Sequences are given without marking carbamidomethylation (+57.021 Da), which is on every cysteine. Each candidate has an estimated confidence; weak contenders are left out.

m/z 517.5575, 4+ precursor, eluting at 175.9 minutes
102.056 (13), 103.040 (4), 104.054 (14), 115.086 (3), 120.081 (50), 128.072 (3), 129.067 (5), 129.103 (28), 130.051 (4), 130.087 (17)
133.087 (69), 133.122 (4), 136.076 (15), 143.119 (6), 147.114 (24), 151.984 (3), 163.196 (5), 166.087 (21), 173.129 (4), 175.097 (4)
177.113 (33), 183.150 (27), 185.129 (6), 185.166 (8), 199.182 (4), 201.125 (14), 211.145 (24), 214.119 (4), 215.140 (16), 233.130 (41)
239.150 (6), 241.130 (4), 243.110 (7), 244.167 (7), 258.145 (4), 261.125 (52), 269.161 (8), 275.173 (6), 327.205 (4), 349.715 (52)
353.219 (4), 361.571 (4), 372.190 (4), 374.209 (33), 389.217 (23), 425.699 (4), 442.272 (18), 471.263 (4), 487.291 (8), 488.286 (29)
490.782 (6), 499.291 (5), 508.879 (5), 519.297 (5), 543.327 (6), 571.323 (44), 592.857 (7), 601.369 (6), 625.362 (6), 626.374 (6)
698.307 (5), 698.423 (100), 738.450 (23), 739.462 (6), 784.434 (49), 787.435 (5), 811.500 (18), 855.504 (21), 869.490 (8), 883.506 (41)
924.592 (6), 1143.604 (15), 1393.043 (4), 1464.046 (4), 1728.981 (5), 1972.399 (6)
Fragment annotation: 147.114 (y1 +K); 275.173 (y2 +Q); 389.217 (y3 +N); 488.286 (y4 +V); 601.369 (y5 +L); 698.423 (y6 +P); 349.715 (y6²⁺); 811.500 (y7 +L); 924.592 (y8 +L); 592.857 (y10²⁺ +PY); 571.323 (b5); 784.434 (b8 +VGG); 883.506 (b9 +V); 490.782 (b10²⁺ +P); 129.103 (y1-H2O); 130.087 (y1-NH3); 258.145 (y2-NH3); 372.190 (y3-NH3); 471.263 (y4-NH3); 241.130 (b2-NH3); 543.327 (a5); 855.504 (a9); 183.150 (int. LP-CO); 185.129 (int. IA); 211.145 (int. LP); 214.119 (int. VN); 233.130 (int. PY-CO); 243.110 (int. NQ); 261.125 (int. PY); 327.205 (int. LVN); 374.209 (int. PYL); 487.291 (int. PYLL); 102.056 (imm E); 136.076 (imm Y)
Candidate peptides:
#1 TRIAEVGGVPYLLPLVNQK (99%)
Mods: none
Formula: C95H159N25O26
Theoretical neutral mass: 2066.1888 Da
Explained intensity: 63%
Backbone bonds with an ion: 12 of 18

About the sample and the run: Source species: Homo sapiens. Conditions of this sample: method: Q Exactive, LC-MS/MS. The protein sample was treated with trypsin for digestion. Precursors were fragmented using HCD.